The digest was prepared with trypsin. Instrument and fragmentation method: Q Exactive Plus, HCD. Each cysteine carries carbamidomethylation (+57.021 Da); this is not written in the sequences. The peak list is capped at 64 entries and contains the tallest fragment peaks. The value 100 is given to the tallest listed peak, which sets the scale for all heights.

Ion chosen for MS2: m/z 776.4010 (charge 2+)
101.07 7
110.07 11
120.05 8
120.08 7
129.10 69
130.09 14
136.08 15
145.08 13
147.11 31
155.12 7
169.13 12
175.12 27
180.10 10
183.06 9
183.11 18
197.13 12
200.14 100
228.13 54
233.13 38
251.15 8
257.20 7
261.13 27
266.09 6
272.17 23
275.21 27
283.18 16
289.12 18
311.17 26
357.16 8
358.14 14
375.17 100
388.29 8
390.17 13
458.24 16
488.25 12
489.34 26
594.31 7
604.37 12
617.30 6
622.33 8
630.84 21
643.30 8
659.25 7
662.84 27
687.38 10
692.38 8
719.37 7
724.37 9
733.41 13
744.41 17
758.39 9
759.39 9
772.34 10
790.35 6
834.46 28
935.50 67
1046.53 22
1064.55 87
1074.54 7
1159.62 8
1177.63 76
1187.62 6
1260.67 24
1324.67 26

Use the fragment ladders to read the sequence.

Given a precursor m/z of 776.4010 and a charge of 2+, the neutral mass equals 1550.787 Da.

Here is the y series, read from the C-terminus and starting from water plus a proton (19.018):
y1 147.11: +128.09 = K
y2 275.21: +128.10 = K
y3 388.29: +113.08 = L/I
y4 489.34: +101.05 = T
y5 604.37: +115.03 = D
y6 733.41: +129.04 = E
y7 834.46: +101.05 = T
y8 935.50: +101.04 = T
y9 1064.55: +129.05 = E
y10 1177.63: +113.08 = L/I
y11 1324.67: +147.04 = M(+15.99)
Remaining mass between the last y ion and MH+: 227.12 = perhaps A + R, or L/I + N, or Q + V (order unknown)

Beginning at a proton (1.007), read the b ions from the N-terminus:
b2 228.13: +227.12 = perhaps A + R, or L/I + N, or Q + V (order unknown)
b3 375.17: +147.04 = M(+15.99)
b4 488.25: +113.08 = L/I

Together the steps give <227.12>M[+15.9949]LETTEDTLKK, with each open stretch written as its mass. L stands for leucine or isoleucine, which have the same mass.

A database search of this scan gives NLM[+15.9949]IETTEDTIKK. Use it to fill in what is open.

227.12 Da is NL, whose residues add up to 227.127.
The whole peptide comes to 1550.786 Da, against 1550.787 measured.

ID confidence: confident
Fragment assignments: 129.10 is y1-H2O+; 130.09 is y1-NH3+; 147.11 is y1+; 200.14 is a2+; 228.13 is b2+; 233.13 is internal LM[+15.9949]-CO; 257.20 is y2-H2O+; 261.13 is internal LM[+15.9949]; 275.21 is y2+; 311.17 is b3-CH4SO+; 357.16 is b3-H2O+; 358.14 is b3-NH3+; 375.17 is b3+; 388.29 is y3+; 390.17 is internal M[+15.9949]IE; 488.25 is b4+; 489.34 is y4+; 604.37 is y5+; 630.84 is y11-CH4SO++; 662.84 is y11++; 687.38 is y12-CH4SO++; 719.37 is y12++; 733.41 is y6+; 744.41 is precursor-CH4SO++; 834.46 is y7+; 935.50 is y8+; 1046.53 is y9-H2O+; 1064.55 is y9+; 1159.62 is y10-H2O+; 1177.63 is y10+; 1260.67 is y11-CH4SO+; 1324.67 is y11+